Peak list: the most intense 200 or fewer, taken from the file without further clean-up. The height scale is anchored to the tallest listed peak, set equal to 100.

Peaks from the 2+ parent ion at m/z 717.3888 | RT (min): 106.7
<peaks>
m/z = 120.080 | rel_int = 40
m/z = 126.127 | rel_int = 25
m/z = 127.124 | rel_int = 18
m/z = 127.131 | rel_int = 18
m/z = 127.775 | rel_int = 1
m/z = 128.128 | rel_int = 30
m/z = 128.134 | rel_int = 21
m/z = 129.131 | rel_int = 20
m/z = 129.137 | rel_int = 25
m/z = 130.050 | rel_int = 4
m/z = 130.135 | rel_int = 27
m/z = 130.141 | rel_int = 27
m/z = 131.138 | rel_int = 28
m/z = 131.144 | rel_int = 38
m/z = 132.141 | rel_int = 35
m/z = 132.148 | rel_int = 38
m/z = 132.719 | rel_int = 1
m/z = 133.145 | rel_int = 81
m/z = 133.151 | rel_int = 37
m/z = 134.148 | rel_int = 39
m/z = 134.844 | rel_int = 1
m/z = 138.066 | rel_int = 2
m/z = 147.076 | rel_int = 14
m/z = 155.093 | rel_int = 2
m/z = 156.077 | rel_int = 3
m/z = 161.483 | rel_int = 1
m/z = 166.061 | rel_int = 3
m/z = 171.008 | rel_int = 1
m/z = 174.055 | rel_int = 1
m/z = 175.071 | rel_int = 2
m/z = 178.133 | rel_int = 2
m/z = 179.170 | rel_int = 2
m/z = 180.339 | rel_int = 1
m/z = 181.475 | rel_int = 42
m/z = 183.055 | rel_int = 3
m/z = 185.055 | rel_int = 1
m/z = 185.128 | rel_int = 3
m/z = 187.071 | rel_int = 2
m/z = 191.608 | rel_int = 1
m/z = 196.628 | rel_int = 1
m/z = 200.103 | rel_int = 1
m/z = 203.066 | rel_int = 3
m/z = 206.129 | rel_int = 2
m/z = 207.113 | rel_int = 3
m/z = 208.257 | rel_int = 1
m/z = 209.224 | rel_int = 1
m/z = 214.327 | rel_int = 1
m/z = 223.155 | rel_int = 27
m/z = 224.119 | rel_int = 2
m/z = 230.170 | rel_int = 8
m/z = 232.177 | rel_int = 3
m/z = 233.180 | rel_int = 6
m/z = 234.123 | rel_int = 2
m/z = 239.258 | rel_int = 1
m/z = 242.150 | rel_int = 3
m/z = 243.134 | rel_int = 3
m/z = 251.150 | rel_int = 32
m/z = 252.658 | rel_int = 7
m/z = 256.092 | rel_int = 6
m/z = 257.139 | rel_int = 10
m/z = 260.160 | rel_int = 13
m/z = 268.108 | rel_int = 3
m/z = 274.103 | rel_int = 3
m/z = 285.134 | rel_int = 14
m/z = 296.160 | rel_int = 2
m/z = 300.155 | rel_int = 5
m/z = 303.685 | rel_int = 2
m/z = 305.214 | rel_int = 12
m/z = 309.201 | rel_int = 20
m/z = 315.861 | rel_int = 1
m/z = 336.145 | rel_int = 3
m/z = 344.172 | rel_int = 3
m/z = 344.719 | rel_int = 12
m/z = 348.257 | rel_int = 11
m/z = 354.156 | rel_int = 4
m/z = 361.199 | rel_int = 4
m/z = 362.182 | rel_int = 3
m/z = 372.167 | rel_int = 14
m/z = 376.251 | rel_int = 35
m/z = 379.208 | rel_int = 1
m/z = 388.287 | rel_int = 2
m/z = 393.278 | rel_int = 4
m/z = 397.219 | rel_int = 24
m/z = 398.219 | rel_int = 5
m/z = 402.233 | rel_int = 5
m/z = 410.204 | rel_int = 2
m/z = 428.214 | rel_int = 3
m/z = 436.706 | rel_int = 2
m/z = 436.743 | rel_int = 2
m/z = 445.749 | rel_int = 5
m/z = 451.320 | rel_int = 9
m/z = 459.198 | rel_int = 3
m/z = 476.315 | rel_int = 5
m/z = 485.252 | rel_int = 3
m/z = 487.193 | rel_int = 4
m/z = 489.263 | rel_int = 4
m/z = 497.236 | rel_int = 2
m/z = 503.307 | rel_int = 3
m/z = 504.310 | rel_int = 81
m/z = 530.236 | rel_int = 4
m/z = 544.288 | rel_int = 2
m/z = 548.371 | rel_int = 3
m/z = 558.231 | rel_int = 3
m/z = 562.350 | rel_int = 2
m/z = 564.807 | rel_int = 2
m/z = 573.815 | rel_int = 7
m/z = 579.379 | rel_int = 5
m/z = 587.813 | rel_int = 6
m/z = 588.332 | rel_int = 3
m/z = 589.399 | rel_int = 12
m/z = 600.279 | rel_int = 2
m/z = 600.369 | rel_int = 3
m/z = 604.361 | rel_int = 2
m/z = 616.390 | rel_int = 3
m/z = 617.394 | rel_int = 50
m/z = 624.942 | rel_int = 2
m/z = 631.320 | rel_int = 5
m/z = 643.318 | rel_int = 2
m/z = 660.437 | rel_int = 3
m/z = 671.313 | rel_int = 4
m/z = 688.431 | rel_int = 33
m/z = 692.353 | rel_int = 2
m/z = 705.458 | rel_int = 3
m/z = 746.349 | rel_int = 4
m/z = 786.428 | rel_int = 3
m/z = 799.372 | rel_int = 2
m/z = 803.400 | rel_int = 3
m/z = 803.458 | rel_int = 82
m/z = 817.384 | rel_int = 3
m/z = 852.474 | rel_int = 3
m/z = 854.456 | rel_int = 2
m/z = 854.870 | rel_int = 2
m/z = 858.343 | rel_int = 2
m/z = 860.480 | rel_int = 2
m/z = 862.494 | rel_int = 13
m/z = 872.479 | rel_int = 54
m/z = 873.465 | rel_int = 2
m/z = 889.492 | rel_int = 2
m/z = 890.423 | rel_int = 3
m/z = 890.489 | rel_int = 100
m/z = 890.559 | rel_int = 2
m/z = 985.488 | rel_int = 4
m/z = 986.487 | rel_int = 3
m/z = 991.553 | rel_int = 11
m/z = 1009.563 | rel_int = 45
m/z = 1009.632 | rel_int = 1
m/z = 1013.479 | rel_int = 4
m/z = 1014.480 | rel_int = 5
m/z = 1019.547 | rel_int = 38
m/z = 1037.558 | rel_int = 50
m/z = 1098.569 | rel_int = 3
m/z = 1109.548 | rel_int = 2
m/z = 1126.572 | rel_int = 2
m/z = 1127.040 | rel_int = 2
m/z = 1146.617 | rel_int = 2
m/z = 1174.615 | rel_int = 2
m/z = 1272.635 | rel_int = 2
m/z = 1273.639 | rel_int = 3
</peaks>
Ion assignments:
- 147.076: y1
- 260.160: y2
- 397.219: y3
- 544.288: y4
- 631.320: y5
- 746.349: y6
- 817.384: y7
- 376.251: b1
- 504.310: b2
- 617.394: b3
- 688.431: b4
- 803.458: b5
- 890.489: b6
- 1037.558: b7
- 1174.615: b8
- 587.813: b8^2
- 242.150: y2-H2O
- 243.134: y2-NH3
- 379.208: y3-H2O
- 799.372: y7-H2O
- 600.369: b3-NH3
- 786.428: b5-NH3
- 872.479: b6-H2O
- 873.465: b6-NH3
- 1019.547: b7-H2O
- 348.257: a1
- 476.315: a2
- 589.399: a3
- 660.437: a4
- 862.494: a6
- 1009.563: a7
- 1146.617: a8
- 175.071: int. DS-CO
- 185.055: int. DS-H2O
- 185.128: int. LA
- 187.071: int. AD
- 203.066: int. DS
- 223.155: int. HL-CO
- 251.150: int. HL
- 256.092: int. ADS-H2O
- 257.139: int. FH-CO
- 274.103: int. ADS
- 285.134: int. FH
- 300.155: int. LAD
- 354.156: int. SFH-H2O
- 372.167: int. SFH
- 398.219: int. FHL
- 428.214: int. QLAD
- 485.252: int. SFHL
- 487.193: int. DSFH
- 120.080: imm. F
- 305.214: tag ion
- 126.127: reporter ion
- 127.124: reporter ion
- 127.131: reporter ion
- 128.128: reporter ion
- 128.134: reporter ion
- 129.131: reporter ion
- 129.137: reporter ion
- 130.135: reporter ion
- 130.141: reporter ion
- 131.138: reporter ion
- 131.144: reporter ion
- 132.141: reporter ion
- 132.148: reporter ion
- 133.145: reporter ion
- 133.151: reporter ion
- 134.148: reporter ion
Plausible peptides: {"[+304.2071]-AQLADSFHLQ": "99%"}
Mods: a TMTpro tag on the N-terminus | Calculated mass: 1432.7635 Da | Mass error: -0.3 ppm | Bond coverage: 9 of 9 | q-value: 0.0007 | Specificity: one end was not made by the enzyme

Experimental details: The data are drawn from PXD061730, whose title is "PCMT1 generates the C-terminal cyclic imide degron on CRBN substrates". The study's record names Homo sapiens and Mus musculus. Recorded for this sample: run type: fraction series; material: hippocampus; tmt channels: wild type and Crbn knockout mice (4 each); fraction: 7. Proteolysis: trypsin. Acquisition: HCD on Orbitrap Eclipse.